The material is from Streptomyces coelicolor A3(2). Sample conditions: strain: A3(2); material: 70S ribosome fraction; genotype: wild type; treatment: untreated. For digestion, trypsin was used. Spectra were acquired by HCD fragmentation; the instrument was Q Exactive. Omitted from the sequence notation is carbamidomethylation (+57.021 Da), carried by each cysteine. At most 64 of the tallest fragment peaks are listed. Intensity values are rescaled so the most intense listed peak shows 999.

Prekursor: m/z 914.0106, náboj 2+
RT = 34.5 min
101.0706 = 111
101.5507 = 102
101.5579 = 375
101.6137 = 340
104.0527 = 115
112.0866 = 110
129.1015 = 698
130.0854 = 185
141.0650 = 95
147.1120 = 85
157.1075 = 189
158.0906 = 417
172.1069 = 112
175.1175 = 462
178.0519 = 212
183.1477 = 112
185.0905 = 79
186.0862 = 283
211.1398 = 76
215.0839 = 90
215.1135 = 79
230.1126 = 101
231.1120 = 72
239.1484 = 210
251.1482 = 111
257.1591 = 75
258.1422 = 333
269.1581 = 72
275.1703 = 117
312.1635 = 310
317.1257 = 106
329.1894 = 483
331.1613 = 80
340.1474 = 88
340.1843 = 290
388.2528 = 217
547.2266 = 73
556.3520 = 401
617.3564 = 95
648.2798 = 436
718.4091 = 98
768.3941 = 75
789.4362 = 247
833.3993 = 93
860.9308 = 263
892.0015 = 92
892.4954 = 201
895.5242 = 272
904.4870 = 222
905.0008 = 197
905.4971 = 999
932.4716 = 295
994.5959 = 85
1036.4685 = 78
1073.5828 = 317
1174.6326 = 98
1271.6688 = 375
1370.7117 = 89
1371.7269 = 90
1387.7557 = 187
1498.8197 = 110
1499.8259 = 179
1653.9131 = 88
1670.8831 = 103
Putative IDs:
1) RVGGATYQVPIEVKPGR [90%]
Mass error: -5.3 ppm | Protein: Small ribosomal subunit protein uS7 (rspG, Q9L0K4) | Protein's organism: Streptomyces coelicolor
Interpreted peaks: 101.0706 imm Q | 112.0866 imm R-NH3 | 157.1075 y1-H2O | 158.0906 y1-NH3 | 175.1175 y1 | 186.0862 internal GGA | 215.1135 y2-NH3 | 230.1126 internal GAT | 239.1484 b2-NH3 | 312.1635 y3-NH3 | 329.1894 y3 | 340.1843 internal PIE | 556.3520 y5 | 789.4362 b15-H2O(2+) | 895.5242 y8 | 904.4870 a9 | 905.0008 precursor-H2O(2+) | 905.4971 precursor-NH3(2+) | 932.4716 b9 | 994.5959 y9 | 1271.6688 b12 | 1370.7117 b13 | 1371.7269 b13 13C | 1498.8197 b14 | 1499.8259 b14 13C | 1653.9131 y16-NH3 | 1670.8831 y16